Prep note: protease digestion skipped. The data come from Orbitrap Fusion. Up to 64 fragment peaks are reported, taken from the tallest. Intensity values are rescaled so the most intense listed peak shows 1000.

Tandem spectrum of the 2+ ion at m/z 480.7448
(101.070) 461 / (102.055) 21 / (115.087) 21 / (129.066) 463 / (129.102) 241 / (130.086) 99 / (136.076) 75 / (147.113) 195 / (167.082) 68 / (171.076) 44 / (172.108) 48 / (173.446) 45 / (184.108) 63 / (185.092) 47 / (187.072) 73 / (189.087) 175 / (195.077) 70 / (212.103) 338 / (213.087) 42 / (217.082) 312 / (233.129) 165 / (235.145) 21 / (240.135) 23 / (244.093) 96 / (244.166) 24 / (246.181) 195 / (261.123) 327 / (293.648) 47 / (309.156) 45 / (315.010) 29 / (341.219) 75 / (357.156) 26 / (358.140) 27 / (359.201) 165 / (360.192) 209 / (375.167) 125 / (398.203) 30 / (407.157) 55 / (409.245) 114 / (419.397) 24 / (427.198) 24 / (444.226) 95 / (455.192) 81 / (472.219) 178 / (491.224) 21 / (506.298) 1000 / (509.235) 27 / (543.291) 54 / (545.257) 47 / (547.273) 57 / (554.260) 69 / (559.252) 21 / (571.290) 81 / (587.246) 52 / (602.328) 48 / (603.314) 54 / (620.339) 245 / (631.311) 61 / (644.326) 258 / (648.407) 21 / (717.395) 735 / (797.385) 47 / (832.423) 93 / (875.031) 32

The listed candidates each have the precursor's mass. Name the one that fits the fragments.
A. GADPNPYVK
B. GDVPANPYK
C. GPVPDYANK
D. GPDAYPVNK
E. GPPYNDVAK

Candidate A: GADPNPYVK. Count the b and y ions that match: 11 for A, 2 for B, 1 for C, 2 for D and 1 for E.

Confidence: near certain
Annotation: 506.298 [y4], 717.395 [y6], 129.066 [b2], 101.070 [a2], 212.103 [internal-PN], 261.123 [internal-PY], 620.339 [y5], 129.102 [y1-H2O], 360.192 [internal-PYV], 147.113 [y1], 246.181 [y2], 472.219 [internal-PNPY], 359.201 [y6²⁺], 233.129 [internal-PY-CO], 375.167 [internal-NPY], 409.245 [y3], 130.086 [y1-NH3], 244.093 [b3], 832.423 [y7], 455.192 [b5], 571.290 [internal-PNPYV], 136.076 [immonium Y], 187.072 [internal-AD], 184.108 [internal-PN-CO], 603.314 [y5-NH3], 185.092 [internal-DP-CO], 309.156 [internal-PNP], 213.087 [internal-DP], 427.198 [a5]